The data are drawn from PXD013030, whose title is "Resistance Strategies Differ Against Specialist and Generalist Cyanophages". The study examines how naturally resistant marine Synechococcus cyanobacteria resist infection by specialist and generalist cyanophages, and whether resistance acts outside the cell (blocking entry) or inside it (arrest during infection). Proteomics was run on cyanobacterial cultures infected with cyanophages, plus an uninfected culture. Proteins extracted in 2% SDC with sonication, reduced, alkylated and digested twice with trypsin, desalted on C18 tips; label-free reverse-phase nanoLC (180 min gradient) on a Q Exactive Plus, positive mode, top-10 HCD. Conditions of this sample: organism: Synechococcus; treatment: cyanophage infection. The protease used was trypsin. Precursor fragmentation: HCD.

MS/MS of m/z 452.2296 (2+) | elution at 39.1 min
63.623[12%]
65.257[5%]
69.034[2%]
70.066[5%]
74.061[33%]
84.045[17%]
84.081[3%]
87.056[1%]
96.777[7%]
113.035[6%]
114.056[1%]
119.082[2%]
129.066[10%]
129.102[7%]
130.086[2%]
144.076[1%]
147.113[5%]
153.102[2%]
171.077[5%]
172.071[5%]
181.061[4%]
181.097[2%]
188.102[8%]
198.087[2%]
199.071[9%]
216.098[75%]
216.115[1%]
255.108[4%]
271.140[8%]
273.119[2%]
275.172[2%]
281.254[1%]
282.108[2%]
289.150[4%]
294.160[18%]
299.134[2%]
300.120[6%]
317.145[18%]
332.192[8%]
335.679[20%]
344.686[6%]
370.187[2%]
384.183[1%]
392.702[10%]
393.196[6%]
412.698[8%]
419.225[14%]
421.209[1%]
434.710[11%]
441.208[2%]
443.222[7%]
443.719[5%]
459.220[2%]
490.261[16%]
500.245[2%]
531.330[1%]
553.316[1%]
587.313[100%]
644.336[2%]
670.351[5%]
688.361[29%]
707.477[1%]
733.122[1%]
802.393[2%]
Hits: {"TNTPASGGAK": "very high, 99%"}
Mods: none | Elemental formula: C36H62N12O15 | Monoisotopic mass: 902.4458 Da | Error: -1.2 ppm | Matched intensity: 78% | Cleavages seen: 7 of 9 | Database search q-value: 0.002
Explained peaks: 147.113: y1 +K; 275.172: y3 +GA; 332.192: y4 +G; 419.225: y5 +S; 490.261: y6 +A; 587.313: y7 +P; 294.160: y7²⁺; 688.361: y8 +T; 344.686: y8²⁺; 216.098: b2 +TN; 317.145: b3 +T; 129.102: y1-H2O; 130.086: y1-NH3; 670.351: y8-H2O; 335.679: y8-H2O²⁺; 392.702: y9-H2O²⁺; 393.196: y9-NH3²⁺; 198.087: b2-H2O; 199.071: b2-NH3; 299.134: b3-H2O; 300.120: b3-NH3; 74.061: a1; 188.102: a2; 289.150: a3; 443.222: p-H2O²⁺; 443.719: p-NH3²⁺; 129.066: internal-GA; 273.119: internal-ASGG; 441.208: internal-PASGGA; 70.066: Imm-P; 84.081: Imm-K-NH3; 87.056: Imm-N